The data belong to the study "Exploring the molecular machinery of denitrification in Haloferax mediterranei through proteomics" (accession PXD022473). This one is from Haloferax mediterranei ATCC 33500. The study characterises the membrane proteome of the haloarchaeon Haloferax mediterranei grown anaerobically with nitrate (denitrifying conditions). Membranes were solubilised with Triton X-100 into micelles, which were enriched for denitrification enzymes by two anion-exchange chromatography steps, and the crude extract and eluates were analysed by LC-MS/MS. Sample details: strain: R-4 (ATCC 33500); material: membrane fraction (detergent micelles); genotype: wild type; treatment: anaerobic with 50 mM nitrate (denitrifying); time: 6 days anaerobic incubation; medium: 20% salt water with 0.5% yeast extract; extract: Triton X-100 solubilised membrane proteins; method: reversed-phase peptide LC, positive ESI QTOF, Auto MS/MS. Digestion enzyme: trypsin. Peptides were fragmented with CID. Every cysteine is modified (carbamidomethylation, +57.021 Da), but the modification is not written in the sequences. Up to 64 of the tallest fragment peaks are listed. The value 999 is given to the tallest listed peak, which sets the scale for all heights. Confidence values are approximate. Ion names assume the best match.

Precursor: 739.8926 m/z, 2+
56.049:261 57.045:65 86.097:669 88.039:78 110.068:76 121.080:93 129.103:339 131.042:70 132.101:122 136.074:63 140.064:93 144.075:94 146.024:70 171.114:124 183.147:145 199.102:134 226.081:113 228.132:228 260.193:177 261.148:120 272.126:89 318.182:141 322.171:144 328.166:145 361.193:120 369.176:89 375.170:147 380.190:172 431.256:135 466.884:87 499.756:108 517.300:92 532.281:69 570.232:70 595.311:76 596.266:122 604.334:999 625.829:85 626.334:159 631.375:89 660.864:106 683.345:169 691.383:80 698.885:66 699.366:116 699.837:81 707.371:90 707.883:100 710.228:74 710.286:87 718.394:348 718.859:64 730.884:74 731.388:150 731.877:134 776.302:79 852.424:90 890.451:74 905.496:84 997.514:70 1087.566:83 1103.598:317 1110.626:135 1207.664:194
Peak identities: 86.097: Imm-L/I | 88.039: Imm-D | 129.103: y1-H2O | 260.193: y2 | 272.126: b2 | 369.176: b3 | 380.190: internal-EHI | 517.300: y4 | 604.334: y10²⁺ | 730.884: precursor-H2O²⁺ | 731.388: precursor-NH3²⁺ | 997.514: y8 | 1110.626: y9 | 1207.664: y10
Candidate peptides: {"(+43.01)-DIPLTEHIQELK": 0.35, "another sequence or form": 0.65}